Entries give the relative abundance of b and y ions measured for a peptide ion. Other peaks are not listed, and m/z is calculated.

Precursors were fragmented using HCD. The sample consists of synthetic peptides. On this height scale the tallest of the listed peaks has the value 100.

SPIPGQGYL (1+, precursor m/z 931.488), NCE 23
395.229 = 1 "b(4)", 452.250 = 1 "b(5)", 480.245 = 1 "y(4)", 580.309 = 6 "b(6)", 634.320 = 100 "y(6)", 637.330 = 4 "b(7)", 747.404 = 6 "y(7)", 800.394 = 10 "b(8)", 844.456 = 1 "y(8)"

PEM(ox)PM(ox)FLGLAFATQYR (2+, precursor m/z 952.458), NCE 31
175.119 = 11 "y(1)", 227.103 = 51 "b(2)", 338.182 = 3 "y(2)", 374.138 = 95 "b(3)", 466.241 = 6 "y(3)", 471.191 = 2 "b(4)", 567.289 = 15 "y(4)", 618.226 = 3 "b(5)", 638.326 = 18 "y(5)", 765.295 = 5 "b(6)",
765.892 = 28 "y(13)(2+)", 785.394 = 35 "y(6)", 839.410 = 11 "y(14)(2+)", 856.431 = 41 "y(7)", 878.379 = 6 "b(7)", 935.400 = 2 "b(8)", 969.515 = 16 "y(8)", 1026.537 = 100 "y(9)", 1139.621 = 37 "y(10)", 1286.689 = 30 "y(11)",
1530.777 = 26 "y(13)"

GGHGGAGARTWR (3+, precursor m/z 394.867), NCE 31
115.050 = 2 "b(2)", 175.119 = 12 "y(1)", 252.109 = 7 "b(3)", 361.198 = 3 "y(2)", 409.225 = 4 "y(7)(2+)", 437.189 = 2 "b(6)", 437.736 = 12 "y(8)(2+)", 462.246 = 10 "y(3)", 466.246 = 100 "y(9)(2+)", 534.776 = 3 "y(10)(2+)"

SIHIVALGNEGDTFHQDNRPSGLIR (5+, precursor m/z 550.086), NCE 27
175.119 = 4 "y(1)", 201.123 = 7 "b(2)", 288.203 = 2 "y(2)", 311.190 = 2 "b(6)(2+)", 338.182 = 19 "b(3)", 367.732 = 2 "b(7)(2+)", 396.242 = 2 "b(8)(2+)", 431.565 = 9 "y(11)(3+)", 451.266 = 25 "b(4)", 453.264 = 3 "b(9)(2+)",
456.772 = 59 "y(8)(2+)", 480.588 = 7 "y(12)(3+)", 514.271 = 26 "y(13)(3+)", 517.785 = 4 "b(10)(2+)", 552.613 = 17 "y(14)(3+)", 571.620 = 100 "y(15)(3+)", 578.315 = 17 "y(10)(2+)", 614.634 = 41 "y(16)(3+)", 621.372 = 82 "b(6)", 642.393 = 3 "y(6)",
646.845 = 22 "y(11)(2+)", 650.310 = 2 "b(18)(3+)", 652.649 = 34 "y(17)(3+)", 671.656 = 69 "y(18)(3+)", 709.351 = 7 "y(19)(3+)", 720.379 = 14 "y(12)(2+)", 734.456 = 12 "b(7)", 770.903 = 11 "y(13)(2+)", 791.477 = 12 "b(8)", 828.416 = 8 "y(14)(2+)",
856.927 = 16 "y(15)(2+)", 905.520 = 4 "b(9)", 921.448 = 5 "y(16)(2+)"

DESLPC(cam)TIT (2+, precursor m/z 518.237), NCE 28
120.066 = 100 "y(1)", 233.150 = 10 "y(2)", 245.077 = 26 "b(2)", 332.109 = 18 "b(3)", 445.193 = 6 "b(4)", 591.281 = 28 "y(5)", 803.324 = 11 "b(7)"

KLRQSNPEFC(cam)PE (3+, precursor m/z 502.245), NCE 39
148.060 = 14 "y(1)", 242.186 = 2 "b(2)", 245.113 = 100 "y(2)", 364.214 = 11 "b(6)(2+)", 398.287 = 2 "b(3)", 405.144 = 2 "y(3)", 412.741 = 17 "b(7)(2+)", 477.262 = 32 "b(8)(2+)", 526.346 = 1 "b(4)", 550.796 = 9 "b(9)(2+)",
613.378 = 3 "b(5)", 630.811 = 1 "b(10)(2+)", 727.421 = 24 "b(6)", 953.516 = 14 "b(8)", 1100.585 = 4 "b(9)"

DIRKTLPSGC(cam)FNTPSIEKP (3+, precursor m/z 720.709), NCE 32
116.071 = 100 "y(1)", 187.108 = 19 "y(3)(2+)", 229.118 = 21 "b(2)", 244.166 = 36 "y(2)", 335.692 = 8 "y(6)(2+)", 385.219 = 12 "b(3)", 386.216 = 5 "y(7)(2+)", 484.780 = 7 "b(9)(2+)", 564.795 = 18 "b(10)(2+)", 573.324 = 9 "y(5)",
614.362 = 7 "b(5)", 638.329 = 16 "b(11)(2+)", 670.377 = 42 "y(6)", 695.351 = 24 "b(12)(2+)", 727.446 = 45 "b(6)", 745.875 = 26 "b(13)(2+)", 771.425 = 24 "y(7)", 837.917 = 30 "b(15)(2+)", 885.468 = 18 "y(8)", 894.459 = 7 "b(16)(2+)",
958.980 = 18 "b(17)(2+)", 968.552 = 8 "b(9)", 1023.028 = 7 "b(18)(2+)", 1023.046 = 7 "y(18)(2+)", 1032.536 = 14 "y(9)"

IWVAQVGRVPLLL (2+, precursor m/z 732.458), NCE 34
132.102 = 3 "y(1)", 245.186 = 15 "y(2)", 300.171 = 100 "b(2)", 358.270 = 1 "y(3)", 384.261 = 1 "y(7)(2+)", 399.239 = 21 "b(3)", 455.323 = 14 "y(4)", 455.767 = 12 "b(8)(2+)", 470.276 = 5 "b(4)", 505.301 = 5 "b(9)(2+)",
553.827 = 3 "b(10)(2+)", 554.391 = 1 "y(5)", 598.335 = 4 "b(5)", 610.369 = 1 "b(11)(2+)", 697.403 = 2 "b(6)", 754.425 = 1 "b(7)", 767.514 = 31 "y(7)", 866.582 = 21 "y(8)", 910.526 = 15 "b(8)", 994.641 = 22 "y(9)",
1009.594 = 16 "b(9)", 1065.678 = 49 "y(10)", 1106.647 = 2 "b(10)", 1164.746 = 42 "y(11)", 1219.731 = 12 "b(11)", 1332.815 = 2 "b(12)", 1350.826 = 2 "y(12)"

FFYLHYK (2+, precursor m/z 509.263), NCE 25
147.113 = 3 "y(1)", 295.144 = 29 "b(2)", 310.176 = 10 "y(2)", 362.195 = 4 "y(5)(2+)", 435.729 = 12 "y(6)(2+)", 447.235 = 11 "y(3)", 458.207 = 5 "b(3)", 560.319 = 15 "y(4)", 708.350 = 3 "b(5)", 723.382 = 100 "y(5)",
870.451 = 28 "y(6)"

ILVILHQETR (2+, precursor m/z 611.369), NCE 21
175.119 = 14 "y(1)", 227.175 = 47 "b(2)", 276.167 = 36 "y(2)", 326.244 = 47 "b(3)", 439.328 = 38 "b(4)", 448.751 = 38 "y(7)(2+)", 498.285 = 100 "y(8)(2+)", 552.412 = 20 "b(5)", 554.827 = 20 "y(9)(2+)", 670.327 = 86 "y(5)",
783.411 = 71 "y(6)", 896.495 = 41 "y(7)", 946.572 = 46 "b(8)", 995.563 = 40 "y(8)"

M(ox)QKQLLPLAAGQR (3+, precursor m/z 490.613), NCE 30
175.119 = 6 "y(1)", 251.640 = 1 "y(5)(2+)", 266.631 = 2 "b(4)(2+)", 276.101 = 5 "b(2)", 303.178 = 1 "y(2)", 308.182 = 1 "y(6)(2+)", 323.173 = 10 "b(5)(2+)", 356.709 = 37 "y(7)(2+)", 360.199 = 12 "y(3)", 379.715 = 3 "b(6)(2+)",
404.196 = 3 "b(3)", 413.251 = 1 "y(8)(2+)", 428.241 = 4 "b(7)(2+)", 431.236 = 22 "y(4)", 484.784 = 1 "b(8)(2+)", 502.273 = 63 "y(5)", 520.302 = 1 "b(9)(2+)", 532.255 = 12 "b(4)", 615.357 = 25 "y(6)", 645.339 = 31 "b(5)",
712.410 = 100 "y(7)", 758.423 = 12 "b(6)", 825.494 = 1 "y(8)", 855.476 = 1 "b(7)", 968.560 = 1 "b(8)"

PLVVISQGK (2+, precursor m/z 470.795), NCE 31
147.113 = 9 "y(1)", 204.134 = 12 "y(2)", 211.144 = 100 "b(2)", 310.213 = 38 "b(3)", 332.193 = 9 "y(3)", 409.281 = 12 "b(4)", 419.225 = 33 "y(4)", 522.365 = 2 "b(5)", 532.309 = 37 "y(5)", 631.377 = 64 "y(6)",
730.446 = 96 "y(7)", 843.530 = 29 "y(8)"